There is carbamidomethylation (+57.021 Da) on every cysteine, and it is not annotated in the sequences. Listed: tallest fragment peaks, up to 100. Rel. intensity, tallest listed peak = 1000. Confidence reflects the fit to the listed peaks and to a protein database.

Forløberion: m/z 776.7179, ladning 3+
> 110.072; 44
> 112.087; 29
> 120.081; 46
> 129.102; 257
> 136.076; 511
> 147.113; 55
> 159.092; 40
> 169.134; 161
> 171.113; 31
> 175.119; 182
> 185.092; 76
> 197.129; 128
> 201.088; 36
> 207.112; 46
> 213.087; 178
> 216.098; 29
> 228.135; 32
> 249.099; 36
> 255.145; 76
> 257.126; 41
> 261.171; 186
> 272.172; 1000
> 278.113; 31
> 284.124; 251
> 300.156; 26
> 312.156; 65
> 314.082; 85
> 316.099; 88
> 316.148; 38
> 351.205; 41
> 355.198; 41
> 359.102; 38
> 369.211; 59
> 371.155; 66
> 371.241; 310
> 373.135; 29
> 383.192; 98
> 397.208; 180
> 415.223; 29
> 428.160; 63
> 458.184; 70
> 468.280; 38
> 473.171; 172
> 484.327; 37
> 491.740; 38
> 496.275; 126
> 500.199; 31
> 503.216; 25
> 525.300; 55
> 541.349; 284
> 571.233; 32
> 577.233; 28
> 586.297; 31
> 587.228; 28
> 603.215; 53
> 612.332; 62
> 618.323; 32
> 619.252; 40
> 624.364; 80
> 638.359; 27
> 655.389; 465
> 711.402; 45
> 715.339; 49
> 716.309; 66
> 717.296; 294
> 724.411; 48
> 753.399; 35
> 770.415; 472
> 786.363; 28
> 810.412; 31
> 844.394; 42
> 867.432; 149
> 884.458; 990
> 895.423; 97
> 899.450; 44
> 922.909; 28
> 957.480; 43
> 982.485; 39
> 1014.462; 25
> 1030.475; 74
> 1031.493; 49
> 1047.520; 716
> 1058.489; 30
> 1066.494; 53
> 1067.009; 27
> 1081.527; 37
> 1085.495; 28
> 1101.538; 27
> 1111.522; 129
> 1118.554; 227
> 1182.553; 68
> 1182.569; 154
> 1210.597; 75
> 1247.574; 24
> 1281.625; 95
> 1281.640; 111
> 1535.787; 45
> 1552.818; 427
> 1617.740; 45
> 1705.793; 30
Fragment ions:
- 175.119: y1
- 272.172: y2
- 371.241: y3
- 484.327: y4
- 541.349: y5
- 655.389: y6
- 770.415: y7
- 884.458: y8
- 1047.520: y9
- 1118.554: y10
- 1617.740: y15
- 197.129: b2
- 312.156: b3
- 383.192: b4
- 496.275: b5
- 624.364: b6
- 711.402: b7
- 1210.597: b12
- 1281.625: b13
- 922.909: b18++
- 255.145: y2-NH3
- 638.359: y6-NH3
- 753.399: y7-NH3
- 867.432: y8-NH3
- 1101.538: y10-NH3
- 844.394: y16-NH3++
- 169.134: a2
- 355.198: a4
- 468.280: a5
- 171.113: GL internal
- 185.092: SP internal
- 201.088: EA internal
- 213.087: PD internal
- 278.113: YN internal
- 284.124: PDA internal
- 300.156: DAL internal
- 371.155: PTGD internal
- 373.135: GDEA internal
- 397.208: PDAL internal
- 500.199: PTGDE internal
- 525.300: PDALK internal
- 571.233: PTGDEA internal
- 612.332: PDALKS internal
- 112.087: Imm-R-NH3
- 136.076: Imm-Y
Interpretation: VPDALKSPTGDEAYNDNGLVPR
Certainty: firm, 99%
PTMs: none
Calculated monoisotopic mass: 2327.1394 Da
Error: -3.2 ppm
Backbone bonds with an ion: 16 of 21
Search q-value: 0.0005
Protein's organism: Brachypodium distachyon
Observed mass: 2327.132 Da

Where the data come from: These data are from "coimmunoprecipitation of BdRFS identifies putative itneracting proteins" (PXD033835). Material from Brachypodium distachyon was analysed. The proteins underwent trypsin digestion. MS instrument: Q Exactive HF. Processing: isotope clusters collapsed and converted to charge 1; other peaks left as measured.